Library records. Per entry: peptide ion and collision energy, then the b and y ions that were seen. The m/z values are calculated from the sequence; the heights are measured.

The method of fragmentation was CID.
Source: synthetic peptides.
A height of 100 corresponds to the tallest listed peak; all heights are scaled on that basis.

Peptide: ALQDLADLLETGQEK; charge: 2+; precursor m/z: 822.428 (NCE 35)
(276.155;4) <y2>
(313.187;3) <b3>
(404.214;8) <y3>
(428.214;7) <b4>
(461.235;36) <y4>
(541.298;20) <b5>
(562.283;62) <y5>
(612.335;23) <b6>
(691.326;100) <y6>
(727.362;17) <b7>
(730.367;29) <y13 2+>
(786.909;5) <y14 2+>
(804.410;76) <y7>
(840.446;31) <b8>
(917.494;25) <y8>
(953.530;63) <b9>
(1032.521;70) <y9>
(1082.573;42) <b10>
(1103.558;65) <y10>
(1183.620;43) <b11>
(1216.642;11) <y11>
(1240.642;9) <b12>
(1331.669;15) <y12>
(1368.701;11) <b13>
(1459.728;2) <y13>
(1497.743;11) <b14>

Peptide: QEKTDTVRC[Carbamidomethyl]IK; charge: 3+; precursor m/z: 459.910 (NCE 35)
(130.602;3) <y2 2+>
(147.113;12) <y1>
(244.129;2) <b4 2+>
(258.108;1) <b2>
(260.197;13) <y2>
(386.203;2) <b3>
(388.726;1) <y6 2+>
(401.701;90) <b7 2+>
(420.228;7) <y3>
(446.239;33) <y7 2+>
(479.751;6) <b8 2+>
(487.251;67) <b4>
(559.767;81) <b9 2+>
(560.811;100) <y9 2+>
(576.329;3) <y4>
(602.278;36) <b5>
(616.309;62) <b10 2+>
(625.332;54) <y10 2+>
(891.472;15) <y7>
(1118.526;1) <b9>

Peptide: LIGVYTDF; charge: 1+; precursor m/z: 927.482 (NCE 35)
(281.113;7) <y2>
(284.197;2) <b3>
(382.161;5) <y3>
(383.265;13) <b4>
(545.224;43) <y4>
(546.329;36) <b5>
(644.293;8) <y5>
(647.376;20) <b6>
(701.314;23) <y6>
(762.403;100) <b7>
(814.398;2) <y7>

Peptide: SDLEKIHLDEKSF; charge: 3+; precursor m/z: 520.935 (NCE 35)
(166.086;6) <y1>
(203.066;14) <b2>
(253.118;12) <y2>
(316.150;8) <b3>
(343.690;3) <b6 2+>
(369.687;9) <y6 2+>
(381.213;8) <y3>
(412.219;32) <b7 2+>
(438.217;20) <y7 2+>
(445.193;9) <b4>
(468.761;17) <b8 2+>
(494.759;12) <y8 2+>
(510.256;23) <y4>
(526.275;9) <b9 2+>
(558.806;37) <y9 2+>
(573.288;9) <b5>
(590.796;9) <b10 2+>
(623.327;72) <y10 2+>
(625.283;38) <y5>
(654.843;42) <b11 2+>
(679.869;100) <y11 2+>
(686.372;11) <b6>
(698.359;17) <b12 2+>
(737.383;22) <y12 2+>
(738.367;34) <y6>
(823.431;15) <b7>
(875.426;9) <y7>
(936.515;3) <b8>
(988.510;5) <y8>
(1051.542;3) <b9>
(1180.584;5) <b10>

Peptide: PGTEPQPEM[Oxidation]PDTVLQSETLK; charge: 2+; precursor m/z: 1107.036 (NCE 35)
(361.245;7) <y3>
(385.172;21) <b4>
(482.225;3) <b5>
(577.319;14) <y5>
(610.283;34) <b6>
(705.378;10) <y6>
(707.336;7) <b7>
(802.398;52) <y14 2+>
(818.462;28) <y7>
(836.378;14) <b8>
(914.953;100) <y16 2+>
(917.530;10) <y8>
(979.475;14) <y17 2+>
(983.414;28) <b9>
(1018.578;28) <y9>
(1080.467;14) <b10>
(1195.494;14) <b11>
(1230.658;59) <y11>
(1296.541;7) <b12>
(1377.693;24) <y12>
(1395.610;10) <b13>
(1508.694;10) <b14>
(1603.788;62) <y14>
(1636.752;3) <b15>
(1828.900;21) <y16>

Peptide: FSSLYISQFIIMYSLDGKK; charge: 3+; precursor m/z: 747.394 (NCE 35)
(235.108;3) <b2>
(435.224;3) <b4>
(598.287;4) <b5>
(647.372;2) <y6>
(657.860;5) <y11 2+>
(711.371;4) <b6>
(721.889;6) <y12 2+>
(765.405;31) <y13 2+>
(810.436;1) <y7>
(821.947;58) <y14 2+>
(903.479;100) <y15 2+>
(926.462;2) <b8>
(941.476;2) <y8>
(960.021;23) <y16 2+>
(1003.537;90) <y17 2+>
(1047.053;17) <y18 2+>
(1054.560;1) <y9>

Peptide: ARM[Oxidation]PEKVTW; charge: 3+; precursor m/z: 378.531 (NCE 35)
(188.094;33) <b3 2+>
(205.097;23) <y1>
(228.146;7) <b2>
(301.142;17) <b5 2+>
(306.145;7) <y2>
(414.723;13) <b7 2+>
(465.247;100) <b8 2+>
(533.308;13) <y4>
(601.276;3) <b5>

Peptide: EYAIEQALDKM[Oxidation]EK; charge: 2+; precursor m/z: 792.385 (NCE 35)
(276.155;7) <y2>
(293.113;1) <b2>
(364.150;16) <b3>
(390.202;8) <y6 2+>
(423.191;3) <y3>
(425.721;3) <y7 2+>
(477.234;14) <b4>
(489.750;9) <y8 2+>
(551.286;26) <y4>
(554.271;6) <y9 2+>
(581.293;3) <b10 2+>
(606.277;14) <b5>
(610.813;12) <y10 2+>
(646.332;36) <y11 2+>
(666.313;20) <y5>
(719.332;18) <b12 2+>
(727.863;100) <y12 2+>
(734.336;15) <b6>
(779.397;24) <y6>
(805.373;1) <b7>
(850.434;18) <y7>
(918.457;9) <b8>
(978.492;18) <y8>
(1033.484;18) <b9>
(1107.535;49) <y9>
(1220.619;13) <y10>
(1291.656;12) <y11>
(1308.614;3) <b11>
(1437.657;10) <b12>
(1454.720;1) <y12>

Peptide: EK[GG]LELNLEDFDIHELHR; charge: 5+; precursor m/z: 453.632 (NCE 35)
(175.119;1) <y1>
(213.135;3) <y3 2+>
(243.140;7) <b3 2+>
(268.821;11) <y6 3+>
(307.661;2) <b4 2+>
(312.178;2) <y2>
(346.185;7) <y5 2+>
(356.186;55) <y8 3+>
(364.203;4) <b5 2+>
(372.188;3) <b2>
(394.528;33) <y9 3+>
(402.727;18) <y6 2+>
(421.224;14) <b6 2+>
(425.262;13) <y3>
(437.542;31) <y10 3+>
(460.241;16) <y7 2+>
(475.237;77) <y11 3+>
(477.766;24) <b7 2+>
(485.272;2) <b3>
(513.251;27) <y12 3+>
(533.775;21) <y8 2+>
(542.288;3) <b8 2+>
(550.946;29) <y13 3+>
(554.305;3) <y4>
(570.949;1) <b13 3+>
(591.289;100) <y9 2+>
(593.960;3) <y14 3+>
(599.801;10) <b9 2+>
(614.314;5) <b4>
(631.655;3) <y15 3+>
(655.810;29) <y10 2+>
(691.363;4) <y5>
(712.352;7) <y11 2+>
(727.398;3) <b5>
(769.373;1) <y12 2+>
(825.915;2) <y13 2+>
(841.441;8) <b6>

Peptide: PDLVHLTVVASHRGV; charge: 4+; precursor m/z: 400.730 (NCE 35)
(175.108;2) <y2>
(185.771;1) <y5 3+>
(213.087;10) <b2>
(234.638;11) <y4 2+>
(278.154;15) <y5 2+>
(281.653;41) <b5 2+>
(313.672;15) <y6 2+>
(326.171;13) <b3>
(331.209;8) <y3>
(338.195;12) <b6 2+>
(346.873;9) <y10 3+>
(363.206;17) <y7 2+>
(388.719;12) <b7 2+>
(392.560;16) <y11 3+>
(412.741;10) <y8 2+>
(423.903;4) <b12 3+>
(425.239;20) <b4>
(438.253;16) <b8 2+>
(463.264;100) <y9 2+>
(468.268;29) <y4>
(475.937;1) <b13 3+>
(487.787;14) <b9 2+>
(494.944;6) <b14 3+>
(501.619;96) <y14 3+>
(519.806;27) <y10 2+>
(523.306;3) <b10 2+>
(555.300;29) <y5>
(562.298;28) <b5>
(588.336;16) <y11 2+>
(626.337;27) <y6>
(637.870;7) <y12 2+>
(725.405;10) <y7>
(776.430;2) <b7>
(824.474;2) <y8>
(875.499;4) <b8>